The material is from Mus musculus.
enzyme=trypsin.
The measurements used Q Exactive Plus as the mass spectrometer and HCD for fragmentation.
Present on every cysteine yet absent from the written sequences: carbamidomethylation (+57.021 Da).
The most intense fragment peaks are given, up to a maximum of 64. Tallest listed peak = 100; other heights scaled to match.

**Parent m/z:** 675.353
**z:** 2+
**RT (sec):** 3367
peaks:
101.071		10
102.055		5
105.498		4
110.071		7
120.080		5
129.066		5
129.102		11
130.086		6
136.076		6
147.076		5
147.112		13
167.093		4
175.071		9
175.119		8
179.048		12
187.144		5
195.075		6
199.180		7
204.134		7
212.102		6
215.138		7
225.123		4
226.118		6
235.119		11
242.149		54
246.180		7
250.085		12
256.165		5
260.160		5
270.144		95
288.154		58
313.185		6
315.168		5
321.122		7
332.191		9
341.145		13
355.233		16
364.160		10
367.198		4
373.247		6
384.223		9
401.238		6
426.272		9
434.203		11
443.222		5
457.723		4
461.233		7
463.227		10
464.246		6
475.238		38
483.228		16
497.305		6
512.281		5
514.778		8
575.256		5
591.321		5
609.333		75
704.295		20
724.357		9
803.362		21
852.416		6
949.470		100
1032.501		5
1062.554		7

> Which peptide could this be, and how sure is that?
1. SSIIPQDPHEVK [strong, 90%]

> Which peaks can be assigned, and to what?
| m/z | ion |
|---|---|
| 949.47 | y8+ |
| 270.14 | b3-H2O+ |
| 609.33 | y5+ |
| 288.15 | b3+ |
| 475.24 | y8++ |
| 704.30 | internal PQDPHE |
| 147.11 | y1+ |
| 341.15 | internal PQD |
| 129.10 | y1-H2O+ |
| 235.12 | internal PH |
| 463.23 | internal PHEV |
| 364.16 | internal PHE |
| 101.07 | Q immonium |
| 724.36 | y6+ |
| 175.07 | b2+ |
| 110.07 | H immonium |
| 1062.55 | y9+ |
| 246.18 | y2+ |
| 130.09 | y1-NH3+ |
| 852.42 | y7+ |
| 226.12 | internal PQ |
| 401.24 | b4+ |
| 512.28 | y4+ |
| 147.08 | a2+ |
| 260.16 | a3+ |
| 102.06 | E immonium |
| 575.26 | internal PQDPH |
| 591.32 | y5-H2O+ |

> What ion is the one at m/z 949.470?
mz=949.470; ion=y8+; description=the last 8 residues (PQDPHEVK), charge 1+

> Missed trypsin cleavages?
Zero.